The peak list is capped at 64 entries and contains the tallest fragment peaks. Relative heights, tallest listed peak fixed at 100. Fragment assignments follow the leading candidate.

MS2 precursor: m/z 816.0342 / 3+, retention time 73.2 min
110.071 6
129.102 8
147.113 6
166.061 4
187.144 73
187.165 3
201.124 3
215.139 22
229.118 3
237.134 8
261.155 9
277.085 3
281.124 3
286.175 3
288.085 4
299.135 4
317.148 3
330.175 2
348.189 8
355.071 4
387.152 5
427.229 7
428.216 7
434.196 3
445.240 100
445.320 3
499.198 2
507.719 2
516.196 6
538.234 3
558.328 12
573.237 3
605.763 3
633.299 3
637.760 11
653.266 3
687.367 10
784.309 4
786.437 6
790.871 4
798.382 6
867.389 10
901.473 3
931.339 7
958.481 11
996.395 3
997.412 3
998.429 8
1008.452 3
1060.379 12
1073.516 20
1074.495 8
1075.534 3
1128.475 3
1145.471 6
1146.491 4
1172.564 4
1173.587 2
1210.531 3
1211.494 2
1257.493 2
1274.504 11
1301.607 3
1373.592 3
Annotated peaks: 147.113 is y1 +K; 261.155 is y2 +N; 348.189 is y3 +S; 445.240 is y4 +P; 558.328 is y5 +I; 687.367 is y6 +E; 786.437 is y7 +V; 901.473 is y8 +D; 958.481 is y9 +G; 1073.516 is y10 +D; 1172.564 is y11 +V; 1301.607 is y12 +E; 215.139 is b2 +TI; 286.175 is b3 +A; 867.389 is b8; 434.196 is b8^2+; 507.719 is b9^2+ +M[Oxidation]; 1145.471 is b10 +M; 573.237 is b10^2+; 1274.504 is b11 +E; 637.760 is b11^2+; 1373.592 is b12 +V; 129.102 is y1-H2O; 330.175 is y3-H2O; 427.229 is y4-H2O; 428.216 is y4-NH3; 633.299 is b6-H2O; 997.412 is b9-NH3; 499.198 is b9-NH3^2+; 1257.493 is b11-NH3; 187.144 is a2; 201.124 is int EV-CO; 229.118 is int EV; 281.124 is int PSN-H2O; 299.135 is int PSN; 387.152 is int VDGD; 110.071 is immonium H
ID: TIANNHTDM[Oxidation]MEVDGDVEIPSNK (prob. 0.55) or TIANNHTDMM[Oxidation]EVDGDVEIPSNK (prob. 0.45)
Too few site-determining ions to place the modification firmly.
Protein match: F-box-like/WD repeat-containing protein TBL1XR1 (Tbl1xr1, Q8BHJ5)

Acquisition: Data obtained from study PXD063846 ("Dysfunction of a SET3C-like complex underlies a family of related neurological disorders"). The sample analysed here came from Mus musculus. Sample details: strain: Flp-In T-REx 293; material: cells; genotype: TBLR1 knockout; treatment: bait: wild-type TBLR1-mCherry. Protease: trypsin. Fragmentation used: HCD.